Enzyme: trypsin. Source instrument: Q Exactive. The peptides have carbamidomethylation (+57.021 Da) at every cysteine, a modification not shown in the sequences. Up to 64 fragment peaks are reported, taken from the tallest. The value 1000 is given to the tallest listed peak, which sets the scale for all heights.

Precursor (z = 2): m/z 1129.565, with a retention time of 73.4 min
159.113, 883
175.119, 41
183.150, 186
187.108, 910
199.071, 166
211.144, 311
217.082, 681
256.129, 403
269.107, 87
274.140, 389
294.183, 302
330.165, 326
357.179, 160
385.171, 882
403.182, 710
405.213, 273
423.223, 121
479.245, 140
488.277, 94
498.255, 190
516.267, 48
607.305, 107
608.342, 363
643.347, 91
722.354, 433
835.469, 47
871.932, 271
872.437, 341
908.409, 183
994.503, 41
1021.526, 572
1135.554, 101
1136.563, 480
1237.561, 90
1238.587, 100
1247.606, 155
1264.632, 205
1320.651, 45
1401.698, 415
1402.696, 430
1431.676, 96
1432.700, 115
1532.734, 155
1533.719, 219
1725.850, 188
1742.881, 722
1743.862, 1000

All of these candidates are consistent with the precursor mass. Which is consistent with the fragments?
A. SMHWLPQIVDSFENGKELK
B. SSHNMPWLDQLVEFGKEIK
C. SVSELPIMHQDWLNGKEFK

C (SVSELPIMHQDWLNGKEFK). Matching the b and y ions to the spectrum gives 0 for A, 0 for B and 15 for C.

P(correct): 99%
Explained peaks:
- a2, 159.113
- LP-CO internal, 183.150
- b2, 187.108
- SE-H2O internal, 199.071
- LP internal, 211.144
- SE internal, 217.082
- b3-H2O, 256.129
- MH internal, 269.107
- b3, 274.140
- y2, 294.183
- SEL internal, 330.165
- b4-H2O, 385.171
- b4, 403.182
- y3-H2O, 405.213
- y3, 423.223
- PIMH internal, 479.245
- b5-H2O, 498.255
- b5, 516.267
- PIMHQ internal, 607.305
- y5, 608.342
- y7, 835.469
- y14 2+, 871.932
- y14 2+ iso1, 872.437
- b9, 994.503
- y9, 1136.563
- y10-NH3, 1247.606
- y10, 1264.632
- y11, 1401.698
- y11 iso1, 1402.696
- y12, 1532.734
- y14-NH3, 1725.850
- y14, 1742.881